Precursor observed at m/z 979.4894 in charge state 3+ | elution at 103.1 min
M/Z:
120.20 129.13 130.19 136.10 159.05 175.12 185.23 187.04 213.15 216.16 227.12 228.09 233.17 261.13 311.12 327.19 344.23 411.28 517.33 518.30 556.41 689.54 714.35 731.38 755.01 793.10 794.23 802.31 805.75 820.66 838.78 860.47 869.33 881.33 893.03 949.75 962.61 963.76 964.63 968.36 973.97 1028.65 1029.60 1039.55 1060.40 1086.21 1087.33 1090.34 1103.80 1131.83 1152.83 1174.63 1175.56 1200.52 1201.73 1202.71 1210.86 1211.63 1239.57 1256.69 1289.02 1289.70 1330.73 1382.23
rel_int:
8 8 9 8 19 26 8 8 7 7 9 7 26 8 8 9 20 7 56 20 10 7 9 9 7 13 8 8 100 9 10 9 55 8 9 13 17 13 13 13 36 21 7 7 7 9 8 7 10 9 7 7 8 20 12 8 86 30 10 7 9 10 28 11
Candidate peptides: {"FIFDSRDEAAAERLDILNEVDGVWR": "99%"}
Calculated mass: 2935.4464 Da
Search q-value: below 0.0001
Taxon: Mycolicibacterium smegmatis
Ions assigned: 175.12 [y1 +R], 517.33 [y4 +GVW], 731.38 [y6 +VD], 860.47 [y7 +E], 1200.52 [y10 +ILN], 793.10 [y13^2+ +RLD], 1028.65 [y18^2+], 1086.21 [y19^2+ +D], 805.75 [y21^3+ +SR], 261.13 [b2 +FI], 881.33 [b7], 755.01 [b13^2+], 869.33 [b15^2+ +LD], 1103.80 [b19^2+], 1210.86 [b21^2+ +VD], 1239.57 [b22^2+ +G], 1289.02 [b23^2+ +V], 714.35 [y6-NH3], 802.31 [b14-H2O^2+], 233.17 [a2], 893.03 [y15^2+ or y23^3+], 159.05 [W immonium], 518.30 [y4 isotope]

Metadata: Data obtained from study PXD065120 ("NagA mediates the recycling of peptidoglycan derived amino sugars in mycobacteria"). Source organism: Mycolicibacterium smegmatis. The sample: material: whole cells; medium: Middlebrook 7H9; time: mid-exponential phase (OD600 0.8); genotype: nagA deletion mutant. The peptides result from digestion with trypsin. Mass spectrometer used: Orbitrap Fusion. Fragment tolerance: 0.5 m/z.